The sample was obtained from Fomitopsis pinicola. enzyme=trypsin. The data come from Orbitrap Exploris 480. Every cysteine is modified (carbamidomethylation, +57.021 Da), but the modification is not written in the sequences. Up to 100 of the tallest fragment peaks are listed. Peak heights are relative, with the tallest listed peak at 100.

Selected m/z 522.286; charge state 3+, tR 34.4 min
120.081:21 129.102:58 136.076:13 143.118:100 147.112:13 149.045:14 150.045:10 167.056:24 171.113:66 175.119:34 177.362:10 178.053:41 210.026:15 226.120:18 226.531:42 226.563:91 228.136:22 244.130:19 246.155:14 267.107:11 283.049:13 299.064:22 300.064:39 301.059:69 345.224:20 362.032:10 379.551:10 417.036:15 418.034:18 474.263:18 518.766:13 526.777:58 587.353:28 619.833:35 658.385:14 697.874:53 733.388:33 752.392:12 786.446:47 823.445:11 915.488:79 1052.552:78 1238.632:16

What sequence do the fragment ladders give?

Precursor m/z = 522.286, charge = 3+, neutral mass = 1563.836 Da.

y-ion series, C-terminus onward, starting at 19.018 (water plus a proton):
y1 175.119: +156.101 = R
y2 246.155: +71.036 = A
y3 345.224: +99.069 = V
y4 474.263: +129.039 = E
y5 587.353: +113.090 = L/I
y6 658.385: +71.032 = A
y7 786.446: +128.061 = Q
y8 915.488: +129.042 = maybe E
y9 1052.552: +137.064 = H
Delta (MH+ - last y): 512.29 = a gap that this step does not resolve

b-ion ladder, read starting at the N-terminus, from a single proton (1.007):
b2 171.113: +170.106 = a gap that fits A + V, or G + L/I (order open)
b3 228.136: +57.023 = G

From b 228.136, y 1052.552 and the neutral mass: 285.16 = a gap that fits E + R, or V + W (order open)

That gives <170.106>G<285.16>H<129.042>QALEVAR; these steps do not settle the rest. I and L are not distinguished.

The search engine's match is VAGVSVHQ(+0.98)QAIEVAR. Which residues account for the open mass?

VA weighs 170.106, for the gap of 170.106.
VSV weighs 285.169, for the gap of 285.16.
Q(+0.98) weighs 129.043, for the gap of 129.042.
The peptide's calculated mass is 1563.837 Da.

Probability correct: 98%
Interpreted peaks:
ion	m/z
a2	143.118
y8	915.488
y9	1052.552
b2	171.113
y9^2	526.777
y13^2	697.874
y7	786.446
y11^2	619.833
y1	175.119
y14^2	733.388
y5	587.353
b3	228.136
y3	345.224
int. GVS	244.130
int. GVS-H2O	226.120
y4	474.263
y11	1238.632
y6	658.385
y2	246.155
int. HQ(+0.98)	267.107